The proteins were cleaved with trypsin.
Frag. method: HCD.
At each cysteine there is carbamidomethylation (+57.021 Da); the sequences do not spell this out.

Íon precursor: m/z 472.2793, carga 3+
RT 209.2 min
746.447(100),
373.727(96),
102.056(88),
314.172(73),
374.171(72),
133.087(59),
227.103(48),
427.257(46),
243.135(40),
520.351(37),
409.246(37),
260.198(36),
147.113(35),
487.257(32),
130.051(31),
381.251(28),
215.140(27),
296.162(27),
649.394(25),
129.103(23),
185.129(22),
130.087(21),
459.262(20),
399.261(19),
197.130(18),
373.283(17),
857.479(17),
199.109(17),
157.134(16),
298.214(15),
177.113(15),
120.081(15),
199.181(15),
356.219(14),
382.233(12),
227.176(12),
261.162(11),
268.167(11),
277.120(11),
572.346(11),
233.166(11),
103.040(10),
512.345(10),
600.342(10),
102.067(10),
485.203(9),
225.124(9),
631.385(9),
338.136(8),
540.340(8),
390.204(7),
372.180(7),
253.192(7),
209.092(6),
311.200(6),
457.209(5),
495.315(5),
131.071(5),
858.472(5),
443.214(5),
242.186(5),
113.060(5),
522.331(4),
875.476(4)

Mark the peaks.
{"a1": 102.056, "immonium F": 120.081, "y1-H2O": 129.103, "y1-NH3": 130.087, "y1": 147.113, "LA-CO internal": 157.134, "LA internal": 185.129, "EP-CO internal": 199.109, "LL-CO internal": 199.181, "EP-H2O internal": 209.092, "a2": 215.140, "b2-H2O": 225.124, "EP internal": 227.103, "LL internal": 227.176, "FI-CO internal": 233.166, "y2-H2O": 242.186, "b2": 243.135, "y2": 260.198, "FI internal": 261.162, "EF internal": 277.120, "b3-H2O": 296.162, "LAL internal": 298.214, "b3": 314.172, "LLE internal": 356.219, "y3": 373.283, "y6^2": 373.727, "PEF internal": 374.171, "EFI internal": 390.204, "a4": 399.261, "b4-H2O": 409.246, "b4": 427.257, "PEFI internal": 487.257, "a5": 512.345, "y4": 520.351, "b5-H2O": 522.331, "b5": 540.340, "PEFIL internal": 600.342, "y5-H2O": 631.385, "y5": 649.394, "y6": 746.447, "y7-H2O": 857.479}

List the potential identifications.
* ELALLEPEFILK - 0.99

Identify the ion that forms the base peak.
The peak at m/z 746.447 is assigned to y6, which represents the last 6 residues (PEFILK), charge 1+.